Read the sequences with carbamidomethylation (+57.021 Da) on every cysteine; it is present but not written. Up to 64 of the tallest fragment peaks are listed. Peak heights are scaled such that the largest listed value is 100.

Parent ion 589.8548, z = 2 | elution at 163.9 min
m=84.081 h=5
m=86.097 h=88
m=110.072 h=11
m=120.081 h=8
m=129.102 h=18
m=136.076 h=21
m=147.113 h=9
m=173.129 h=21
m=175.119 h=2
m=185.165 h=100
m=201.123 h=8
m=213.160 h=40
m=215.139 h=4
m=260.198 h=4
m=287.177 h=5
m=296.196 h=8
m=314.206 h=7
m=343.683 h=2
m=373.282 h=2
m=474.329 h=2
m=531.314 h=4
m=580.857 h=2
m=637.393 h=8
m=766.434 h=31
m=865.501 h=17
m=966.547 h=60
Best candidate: VLTVEYTLLK
Confidence in the match: 0.99
Formula: C56H95N11O16 | Precursor mass error: -0.7 ppm | Share of listed intensity explained: 94% | Backbone bonds with an ion: 8 of 9 | Protein match: Dual-specificity RNA methyltransferase RlmN (rlmN, Q88PK0) | Position in protein: 264-273 | Protein's organism: Pseudomonas putida | Order not fixed by the main ion series: V1-L2
Ion assignments: 84.081 [imm(K-NH3)] | 86.097 [imm(L/I)] | 129.102 [y1-H2O] | 136.076 [imm(Y)] | 147.113 [y1] | 173.129 [internal-TV-CO] | 185.165 [a2] | 201.123 [internal-TV] | 213.160 [b2] | 215.139 [internal-LT] | 260.198 [y2] | 296.196 [b3-H2O] | 314.206 [b3] | 373.282 [y3] | 474.329 [y4] | 531.314 [y9-H2O 2+] | 580.857 [p-H2O 2+] | 637.393 [y5] | 766.434 [y6] | 865.501 [y7] | 966.547 [y8]

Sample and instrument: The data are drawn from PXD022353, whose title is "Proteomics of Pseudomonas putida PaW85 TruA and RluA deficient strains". Source species: Pseudomonas putida KT2440. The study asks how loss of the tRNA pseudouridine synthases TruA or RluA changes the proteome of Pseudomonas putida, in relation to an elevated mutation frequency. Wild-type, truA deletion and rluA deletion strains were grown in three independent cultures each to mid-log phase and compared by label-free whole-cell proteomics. Recorded for this sample: strain: PaW85 (KT2440 isogenic); material: whole cells; genotype: truA deletion; medium: M9 glucose + casamino acids; time: mid-log phase. Digestion protease: trypsin. Data acquired on LTQ Orbitrap XL.